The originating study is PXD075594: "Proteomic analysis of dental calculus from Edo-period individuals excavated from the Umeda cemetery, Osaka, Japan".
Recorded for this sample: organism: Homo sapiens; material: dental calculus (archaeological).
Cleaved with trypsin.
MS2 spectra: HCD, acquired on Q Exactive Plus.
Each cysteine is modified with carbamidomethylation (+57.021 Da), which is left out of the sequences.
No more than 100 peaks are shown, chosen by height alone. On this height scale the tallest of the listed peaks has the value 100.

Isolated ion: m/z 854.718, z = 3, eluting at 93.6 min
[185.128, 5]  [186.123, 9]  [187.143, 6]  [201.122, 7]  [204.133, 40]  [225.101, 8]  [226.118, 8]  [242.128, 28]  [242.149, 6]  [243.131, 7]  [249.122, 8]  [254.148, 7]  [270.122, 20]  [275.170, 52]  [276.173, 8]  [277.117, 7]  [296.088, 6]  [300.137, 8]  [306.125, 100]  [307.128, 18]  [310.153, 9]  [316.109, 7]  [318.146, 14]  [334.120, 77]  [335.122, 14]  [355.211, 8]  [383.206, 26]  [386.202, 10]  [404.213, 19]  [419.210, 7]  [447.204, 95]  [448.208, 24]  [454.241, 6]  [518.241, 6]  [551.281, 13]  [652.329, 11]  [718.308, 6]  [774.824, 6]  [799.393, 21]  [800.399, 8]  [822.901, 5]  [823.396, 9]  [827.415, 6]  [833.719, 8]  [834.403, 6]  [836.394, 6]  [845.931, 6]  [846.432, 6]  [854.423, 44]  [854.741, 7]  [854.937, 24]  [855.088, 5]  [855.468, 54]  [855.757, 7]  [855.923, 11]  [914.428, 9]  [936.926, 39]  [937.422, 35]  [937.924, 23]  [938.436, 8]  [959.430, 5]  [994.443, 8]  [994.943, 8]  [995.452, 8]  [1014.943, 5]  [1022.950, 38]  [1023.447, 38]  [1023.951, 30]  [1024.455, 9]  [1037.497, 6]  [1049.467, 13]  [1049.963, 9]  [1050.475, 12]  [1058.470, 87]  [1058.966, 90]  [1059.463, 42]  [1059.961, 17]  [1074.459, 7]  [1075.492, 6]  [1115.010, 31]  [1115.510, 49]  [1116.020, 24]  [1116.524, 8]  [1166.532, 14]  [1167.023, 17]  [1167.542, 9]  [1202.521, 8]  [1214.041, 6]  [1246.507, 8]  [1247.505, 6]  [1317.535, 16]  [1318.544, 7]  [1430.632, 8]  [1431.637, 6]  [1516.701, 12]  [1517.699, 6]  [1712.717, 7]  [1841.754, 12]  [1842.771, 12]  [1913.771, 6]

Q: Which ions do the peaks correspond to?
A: 185.128 internal IA | 186.123 y2-H2O | 204.133 y2 | 226.118 internal QP | 242.149 internal IAG | 249.122 internal FT | 270.122 b2-CH4SO | 275.170 y3 | 276.173 y3 isotope | 277.117 internal FE | 306.125 a2 | 307.128 a2 isotope | 316.109 b2-H2O | 334.120 b2 | 335.122 b2 isotope | 383.206 b3-CH4SO | 386.202 y4-H2O | 404.213 y4 | 419.210 a3 | 447.204 b3 | 448.208 b3 isotope | 454.241 b4-CH4SO | 518.241 b4 | 551.281 y5 | 652.329 y6 | 718.308 internal PARYDD | 799.393 y7 | 800.399 y7 isotope | 914.428 y8 | 936.926 y17(2+) | 937.422 y17(2+) isotope | 937.924 y17(2+) 2nd isotope | 994.443 y18(2+) | 994.943 y18(2+) isotope | 995.452 y18(2+) 2nd isotope | 1022.950 y19(2+) | 1023.447 y19(2+) isotope | 1023.951 y19(2+) 2nd isotope | 1024.455 y19(2+) 3rd isotope | 1049.467 y20-H2O(2+) | 1049.963 y20-H2O(2+) isotope | 1058.470 y20(2+) | 1058.966 y20(2+) isotope | 1059.463 y20(2+) 2nd isotope | 1059.961 y20(2+) 3rd isotope | 1115.010 y21(2+) | 1115.510 y21(2+) isotope | 1116.020 y21(2+) 2nd isotope | 1116.524 y21(2+) 3rd isotope | 1516.701 y13 | 1517.699 y13 isotope

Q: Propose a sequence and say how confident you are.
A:
#1 M[Oxidation]WIAGDGGNQPARYDDFTFEAGK, strong